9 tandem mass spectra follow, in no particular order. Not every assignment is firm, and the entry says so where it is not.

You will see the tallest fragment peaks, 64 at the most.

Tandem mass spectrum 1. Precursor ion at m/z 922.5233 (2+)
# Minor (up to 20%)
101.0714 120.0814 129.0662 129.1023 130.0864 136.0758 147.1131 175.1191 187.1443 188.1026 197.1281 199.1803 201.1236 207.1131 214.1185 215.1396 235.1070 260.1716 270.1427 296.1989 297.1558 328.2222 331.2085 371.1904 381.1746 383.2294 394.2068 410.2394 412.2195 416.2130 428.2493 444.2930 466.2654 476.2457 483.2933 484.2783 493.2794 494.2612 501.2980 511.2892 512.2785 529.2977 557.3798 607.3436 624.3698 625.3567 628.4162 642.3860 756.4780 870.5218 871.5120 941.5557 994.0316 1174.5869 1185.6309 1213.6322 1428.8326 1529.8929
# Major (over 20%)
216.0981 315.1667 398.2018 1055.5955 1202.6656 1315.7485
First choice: TNVTLIFNANQALLAAR(+14.02)
How sure: 0.50
Assignments:
imm. Q	101.0714
imm. F	120.0814
TL-28 internal	187.1443
a2	188.1026
TL-18 internal	197.1281
VT internal	201.1236
NV internal	214.1185
TL internal	215.1396
b2	216.0981
y2	260.1716
b3-18	297.1558
b3	315.1667
TLI internal	328.2222
y3	331.2085
b4-18	398.2018
b4	416.2130
NVTL internal	428.2493
y4	444.2930
b5-18	511.2892
b5-17	512.2785
b5	529.2977
y5	557.3798
b6-18	624.3698
b6-17	625.3567
y6	628.4162
b6	642.3860
y7	756.4780
y8	870.5218
y9	941.5557
y10	1055.5955
y11-17	1185.6309
y11	1202.6656
y12	1315.7485
y13	1428.8326
y14	1529.8929

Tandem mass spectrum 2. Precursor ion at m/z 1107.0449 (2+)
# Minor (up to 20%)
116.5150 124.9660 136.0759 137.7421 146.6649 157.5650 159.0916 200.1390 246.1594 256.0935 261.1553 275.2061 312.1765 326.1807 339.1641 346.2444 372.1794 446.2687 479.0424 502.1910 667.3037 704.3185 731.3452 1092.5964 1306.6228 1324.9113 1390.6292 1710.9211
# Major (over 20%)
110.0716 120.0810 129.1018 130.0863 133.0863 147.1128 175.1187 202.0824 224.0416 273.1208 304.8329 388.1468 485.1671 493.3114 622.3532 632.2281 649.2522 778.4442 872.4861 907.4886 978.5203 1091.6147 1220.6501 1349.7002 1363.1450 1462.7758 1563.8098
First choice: SNADNFTIEEIAEGVEFAKK isolated at M+1
How sure: 0.99
Modified residues: none
Intensity explained: 66%
Protein: tRNA hydroxylation protein P1 (trhP1, O32034)
Order not shown by the fragments: S1-N2, G14-V15
Assignments:
imm. F	120.0810
y1-18	129.1018
y1-17	130.0863
y1	147.1128
AK internal	200.1390
b2	202.0824
b3-17	256.0935
b3	273.1208
y2	275.2061
y3	346.2444
b4	388.1468
b5-17	485.1671
y4	493.3114
b5	502.1910
y5	622.3532
b6-17	632.2281
b6	649.2522
y7	778.4442
y8	907.4886
y9	978.5203
y10	1091.6147
y11	1220.6501
y12	1349.7002
y13	1462.7758
y14	1563.8098
y15	1710.9211

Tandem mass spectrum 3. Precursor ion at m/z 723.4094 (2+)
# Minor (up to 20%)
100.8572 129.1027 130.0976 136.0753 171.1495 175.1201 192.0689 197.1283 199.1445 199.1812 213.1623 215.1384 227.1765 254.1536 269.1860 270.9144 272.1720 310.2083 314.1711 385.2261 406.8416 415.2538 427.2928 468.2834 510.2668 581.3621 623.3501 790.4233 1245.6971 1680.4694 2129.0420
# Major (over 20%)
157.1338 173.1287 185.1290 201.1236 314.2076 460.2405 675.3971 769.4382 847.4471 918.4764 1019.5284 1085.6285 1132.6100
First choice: TVIITAGN(+0.98)GAFKPR
How sure: 0.99
Modified residues: deamidation on N8
Intensity explained: 68%
Protein: Ferredoxin--NADP reductase 2 (yumC, O05268)
Order not shown by the fragments: T1-V2, G9-K12
Assignments:
a2	173.1287
y1	175.1201
IT-18 internal	197.1283
II-28 internal	199.1812
b2	201.1236
IT internal	215.1384
II internal	227.1765
y2	272.1720
b3	314.2076
b4	427.2928
y10^2+	510.2668
b6-18	581.3621
y12^2+	623.3501
y6	675.3971
y7	790.4233
y8	847.4471
y9	918.4764
y10	1019.5284
y11	1132.6100
y12	1245.6971

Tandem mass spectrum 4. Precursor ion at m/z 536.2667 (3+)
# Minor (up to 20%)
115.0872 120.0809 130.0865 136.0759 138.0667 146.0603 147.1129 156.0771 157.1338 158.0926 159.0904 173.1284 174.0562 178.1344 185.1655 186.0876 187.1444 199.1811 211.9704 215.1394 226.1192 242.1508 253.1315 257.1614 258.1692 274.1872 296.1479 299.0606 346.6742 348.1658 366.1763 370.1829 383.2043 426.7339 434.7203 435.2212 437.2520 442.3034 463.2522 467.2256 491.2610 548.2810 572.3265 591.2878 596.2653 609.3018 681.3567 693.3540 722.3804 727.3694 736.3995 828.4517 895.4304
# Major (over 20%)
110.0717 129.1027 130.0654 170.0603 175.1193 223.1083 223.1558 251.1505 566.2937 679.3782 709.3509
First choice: HLDKDTW(+31.99)IEYVR
How sure: 0.90
Modified residues: dioxidation on W7
Intensity explained: 43%
Protein: 6-phosphogluconate dehydrogenase, NAD(+)-dependent, decarboxylating (gntZ, P12013)
Order not shown by the fragments: H1-L2, K4-D5, T6-W7
Assignments:
imm. H	110.0717
imm. Y	136.0759
y1-17	158.0926
imm. W	159.0904
y1	175.1193
a2	223.1558
b2	251.1505
y2-17	257.1614
y2	274.1872
b5-18^2+	296.1479
b6-18^2+	346.6742
b3-18	348.1658
b3	366.1763
y3	437.2520
y4-18	548.2810
y4	566.2937
b5-18	591.2878
b5	609.3018
y5	679.3782

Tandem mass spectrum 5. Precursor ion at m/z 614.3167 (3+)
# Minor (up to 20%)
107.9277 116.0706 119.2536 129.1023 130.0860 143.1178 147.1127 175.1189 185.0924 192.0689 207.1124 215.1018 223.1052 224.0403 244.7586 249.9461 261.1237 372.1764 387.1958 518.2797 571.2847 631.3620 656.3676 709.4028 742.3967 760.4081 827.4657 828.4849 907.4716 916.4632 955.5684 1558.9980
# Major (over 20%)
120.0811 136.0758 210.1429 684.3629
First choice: unassigned

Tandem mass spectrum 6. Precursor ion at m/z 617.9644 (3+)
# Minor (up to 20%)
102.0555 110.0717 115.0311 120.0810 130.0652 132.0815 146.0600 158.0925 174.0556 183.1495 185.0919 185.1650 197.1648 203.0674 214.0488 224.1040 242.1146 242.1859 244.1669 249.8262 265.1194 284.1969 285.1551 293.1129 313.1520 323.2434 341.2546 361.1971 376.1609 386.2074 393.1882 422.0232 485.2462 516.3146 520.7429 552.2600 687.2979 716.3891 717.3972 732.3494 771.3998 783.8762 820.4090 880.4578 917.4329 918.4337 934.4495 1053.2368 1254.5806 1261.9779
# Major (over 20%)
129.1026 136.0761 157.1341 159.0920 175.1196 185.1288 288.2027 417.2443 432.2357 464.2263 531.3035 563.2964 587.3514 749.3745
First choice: KIVSDGNGM(+15.99)NAWVAW(+31.99)R
How sure: 0.85
Modified residues: oxidation on M9 and dioxidation on W15
Intensity explained: 39%
Protein: Lysozyme C (LYZ, P00698)
Order not shown by the fragments: K1-I2, S4-G8
Assignments:
y1-17	158.0925
imm. W	159.0920
y1	175.1196
y3-17^2+	224.1040
b2	242.1859
b3-18	323.2434
b3	341.2546
y2-17	376.1609
b8^2+	386.2074
y2	393.1882
y3	464.2263
b11^2+	552.2600
y4	563.2964
y5-17	732.3494
y5	749.3745
b8	771.3998
y6	820.4090
y7-17	917.4329
b9	918.4337
y7	934.4495

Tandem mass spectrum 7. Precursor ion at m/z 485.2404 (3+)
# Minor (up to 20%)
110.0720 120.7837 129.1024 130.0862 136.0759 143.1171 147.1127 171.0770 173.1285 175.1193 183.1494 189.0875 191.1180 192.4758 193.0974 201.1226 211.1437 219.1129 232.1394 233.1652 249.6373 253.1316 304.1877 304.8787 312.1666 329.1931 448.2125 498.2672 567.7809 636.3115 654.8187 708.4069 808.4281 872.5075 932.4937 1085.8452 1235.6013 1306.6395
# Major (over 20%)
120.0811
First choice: FATSDLN(-17.03)DLYRR
How sure: 0.70
Assignments:
imm. F	120.0811
imm. Y	136.0759
TS-18 internal	171.0770
y1	175.1193
TS internal	189.0875
a2	191.1180
b2	219.1129
y4^2+	304.1877
y9^2+	567.7809
y7	932.4937
y10	1235.6013
y11	1306.6395

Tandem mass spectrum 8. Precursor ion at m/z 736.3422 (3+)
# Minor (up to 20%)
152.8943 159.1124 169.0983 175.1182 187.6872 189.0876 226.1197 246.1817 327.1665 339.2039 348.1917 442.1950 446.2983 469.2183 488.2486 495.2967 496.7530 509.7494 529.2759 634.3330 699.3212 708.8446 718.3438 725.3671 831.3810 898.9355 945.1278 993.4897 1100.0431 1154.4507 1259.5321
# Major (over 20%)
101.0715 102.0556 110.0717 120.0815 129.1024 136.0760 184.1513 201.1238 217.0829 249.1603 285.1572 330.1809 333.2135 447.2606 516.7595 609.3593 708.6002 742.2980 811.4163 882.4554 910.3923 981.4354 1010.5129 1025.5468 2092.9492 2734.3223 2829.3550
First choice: LPQTDYPAASEQASDYISVK + an aluminium ion in place of three protons (+23.958 Da) (site open)
How sure: 0.90
Protein: Phenylalanine--tRNA ligase beta subunit (pheT, P17922)
Assignments:
imm. Q	101.0715
imm. E	102.0556
y1-18	129.1024
imm. Y	136.0760
y2	246.1817
PQT internal	327.1665
y3	333.2135
b3	339.2039
y4	446.2983
y9-18^2+	496.7530
y5	609.3593
b6	742.2980
y7	811.4163
y8	882.4554
b8	910.3923
b9	981.4354
y9-17	993.4897
y9	1010.5129

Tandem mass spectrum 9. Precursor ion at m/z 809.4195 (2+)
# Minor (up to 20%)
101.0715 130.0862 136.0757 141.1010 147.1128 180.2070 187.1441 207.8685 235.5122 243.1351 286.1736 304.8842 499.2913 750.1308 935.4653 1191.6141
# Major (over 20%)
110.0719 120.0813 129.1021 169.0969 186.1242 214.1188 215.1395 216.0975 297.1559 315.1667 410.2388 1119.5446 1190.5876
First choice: NVTIAPSPLW(+15.99)M(+15.99)QTK
How sure: 0.30
Other contenders: NVTIAPSP(+15.99)LWM(+15.99)QTK (prob. 0.05)
Assignments, taking the likeliest candidate:
imm. Q	101.0715
y1-18	129.1021
y1-17	130.0862
AP-28 internal	141.1010
y1	147.1128
AP internal	169.0969
a2	186.1242
TI-28 internal	187.1441
b2	214.1188
TI internal	215.1395
TIA internal	286.1736
b3-18	297.1559
b3	315.1667
b4-18	410.2388
b5	499.2913
y7	935.4653
y9	1119.5446
y10	1190.5876

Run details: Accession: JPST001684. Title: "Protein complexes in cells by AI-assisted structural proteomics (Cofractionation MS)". Source organism: Bacillus subtilis subsp. subtilis str. 168. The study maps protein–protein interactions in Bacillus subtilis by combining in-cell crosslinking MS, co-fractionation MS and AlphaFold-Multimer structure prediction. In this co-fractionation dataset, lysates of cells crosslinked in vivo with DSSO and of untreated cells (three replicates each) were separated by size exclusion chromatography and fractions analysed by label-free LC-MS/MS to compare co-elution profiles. Enzyme used for proteolysis: trypsin. Mass spectrometer: Q Exactive.